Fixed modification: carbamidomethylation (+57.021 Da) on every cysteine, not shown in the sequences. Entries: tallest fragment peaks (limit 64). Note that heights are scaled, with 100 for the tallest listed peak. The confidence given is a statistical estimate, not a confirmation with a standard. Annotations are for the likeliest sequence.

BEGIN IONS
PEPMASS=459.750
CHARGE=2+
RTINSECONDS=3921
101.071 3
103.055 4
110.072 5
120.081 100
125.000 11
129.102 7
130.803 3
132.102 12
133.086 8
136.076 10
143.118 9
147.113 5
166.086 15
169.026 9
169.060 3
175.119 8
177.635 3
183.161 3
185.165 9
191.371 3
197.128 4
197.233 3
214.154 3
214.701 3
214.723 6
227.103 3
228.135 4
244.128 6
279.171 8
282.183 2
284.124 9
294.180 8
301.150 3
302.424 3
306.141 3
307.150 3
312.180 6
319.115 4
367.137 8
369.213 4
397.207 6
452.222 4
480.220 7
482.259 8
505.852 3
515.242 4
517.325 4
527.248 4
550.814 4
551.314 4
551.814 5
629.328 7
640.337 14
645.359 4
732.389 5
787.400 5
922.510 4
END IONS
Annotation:
132.102  y1 +L
279.171  y2 +F
244.128  b2 +KD
527.248  b5 +PEG
640.337  b6 +L
787.400  b7 +F
227.103  b2-NH3
284.124  int(PEG)
397.207  int(PEGL)
120.081  imm(F)
Candidates, best first:
1. KDPEGLFL (90%)
Molecular formula: C43H67N9O13
Share of listed intensity explained: 40%
Bonds covered: 4 of 7
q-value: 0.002
Species: Homo sapiens

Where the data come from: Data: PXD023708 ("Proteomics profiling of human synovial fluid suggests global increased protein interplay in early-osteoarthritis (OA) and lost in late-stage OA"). Sampled organism(s): Homo sapiens. The sample: material: synovial fluid; clinical group: knee osteoarthritis. Enzymatic digestion was performed using trypsin. Measured on Q Exactive HF-X (HCD).